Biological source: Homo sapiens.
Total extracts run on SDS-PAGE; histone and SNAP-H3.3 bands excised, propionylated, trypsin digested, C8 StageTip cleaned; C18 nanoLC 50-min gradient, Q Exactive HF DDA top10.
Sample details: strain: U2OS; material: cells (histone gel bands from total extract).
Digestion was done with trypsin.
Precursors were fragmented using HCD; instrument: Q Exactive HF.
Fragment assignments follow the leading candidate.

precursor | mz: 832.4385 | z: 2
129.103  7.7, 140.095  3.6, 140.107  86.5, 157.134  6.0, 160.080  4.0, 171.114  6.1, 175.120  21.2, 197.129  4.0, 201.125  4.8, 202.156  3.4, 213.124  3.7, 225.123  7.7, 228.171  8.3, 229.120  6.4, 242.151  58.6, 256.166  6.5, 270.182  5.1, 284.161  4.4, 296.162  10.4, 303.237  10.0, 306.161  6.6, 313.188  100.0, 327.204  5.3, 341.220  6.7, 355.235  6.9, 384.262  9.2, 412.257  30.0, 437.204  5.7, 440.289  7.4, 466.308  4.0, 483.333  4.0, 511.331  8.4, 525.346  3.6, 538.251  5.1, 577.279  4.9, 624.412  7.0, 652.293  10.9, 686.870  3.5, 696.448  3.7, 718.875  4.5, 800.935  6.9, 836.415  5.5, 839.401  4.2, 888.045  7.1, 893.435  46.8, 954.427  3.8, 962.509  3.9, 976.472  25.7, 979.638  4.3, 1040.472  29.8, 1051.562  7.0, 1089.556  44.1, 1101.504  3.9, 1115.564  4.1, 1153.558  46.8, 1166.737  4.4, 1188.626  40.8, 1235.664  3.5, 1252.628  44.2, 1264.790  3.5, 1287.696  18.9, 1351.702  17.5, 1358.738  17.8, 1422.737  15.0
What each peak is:
- 175.120: y1 +R
- 306.161: y2 +M
- 437.204: y3 +M
- 538.251: y4 +T
- 652.293: y5 +N
- 836.415: y6 +K(+56.03)
- 893.435: y7 +G
- 1040.472: y8 +M(+15.99)
- 1153.558: y9 +L
- 577.279: y9^2
- 1252.628: y10 +V
- 1351.702: y11 +V
- 1422.737: y12 +A
- 242.151: b2 +GK(+56.03)
- 313.188: b3 +A
- 412.257: b4 +V
- 511.331: b5 +V
- 624.412: b6 +L
- 1358.738: b12
- 976.472: y8-CH4SO
- 1089.556: y9-CH4SO
- 1188.626: y10-CH4SO
- 1287.696: y11-CH4SO
- 225.123: b2-NH3
- 296.162: b3-NH3
- 384.262: a4
- 483.333: a5
- 171.114: int AV
- 228.171: int K(+56.03)A-CO
- 256.166: int K(+56.03)A
- 270.182: int AVV
- 355.235: int K(+56.03)AV
Leading candidate: GK(+56.03)AVVLM(+15.99)GK(+56.03)NTMMR - 0.90
Precursor error: +0.3 ppm
Matched intensity: 74%
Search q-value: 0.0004
Protein match: Large ribosomal subunit protein uL10 (RPLP0, P05388)
Protein positions: 49-62
Organism: Homo sapiens
Measured neutral mass: 1662.862 Da
Stretches of unproven order: G1-K2